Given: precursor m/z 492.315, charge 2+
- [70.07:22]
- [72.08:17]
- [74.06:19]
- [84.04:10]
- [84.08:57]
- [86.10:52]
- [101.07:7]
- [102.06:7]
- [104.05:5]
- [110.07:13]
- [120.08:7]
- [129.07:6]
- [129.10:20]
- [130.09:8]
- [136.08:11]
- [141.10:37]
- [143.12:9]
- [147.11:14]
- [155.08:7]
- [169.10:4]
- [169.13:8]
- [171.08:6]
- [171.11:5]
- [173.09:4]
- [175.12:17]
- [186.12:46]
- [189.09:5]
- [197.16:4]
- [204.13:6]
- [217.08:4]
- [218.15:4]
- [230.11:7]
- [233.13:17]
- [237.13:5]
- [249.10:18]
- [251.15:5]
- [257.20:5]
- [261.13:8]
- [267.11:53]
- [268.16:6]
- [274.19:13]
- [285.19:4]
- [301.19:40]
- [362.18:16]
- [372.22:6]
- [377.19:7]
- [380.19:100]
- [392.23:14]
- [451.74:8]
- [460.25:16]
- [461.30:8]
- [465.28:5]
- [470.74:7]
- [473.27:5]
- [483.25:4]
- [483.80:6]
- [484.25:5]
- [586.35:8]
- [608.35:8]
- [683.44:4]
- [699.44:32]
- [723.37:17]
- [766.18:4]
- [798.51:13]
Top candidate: (cam)-KVILTAPGK [75%] or K(cam)VLITAPGK [10%]
Interpreted peaks, taking the likeliest candidate: imm P = 70.07, imm V = 72.08, imm T = 74.06, imm K-NH3 = 84.08, imm L/I = 86.10, y1-H2O = 129.10, y1-NH3 = 130.09, y1 = 147.11, b1 = 186.12, y2 = 204.13, a2 = 257.20, b2-NH3 = 268.16, b2 = 285.19, y3 = 301.19, y4 = 372.22, y5 = 473.27, p-NH3(2+) = 483.80, y6 = 586.35, b6 = 683.44, y7 = 699.44, y8 = 798.51

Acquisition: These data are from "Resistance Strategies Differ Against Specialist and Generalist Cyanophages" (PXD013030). Sample details: organism: Synechococcus; treatment: cyanophage infection. Proteins were digested with trypsin. Instrument: Q Exactive; fragmentation: HCD.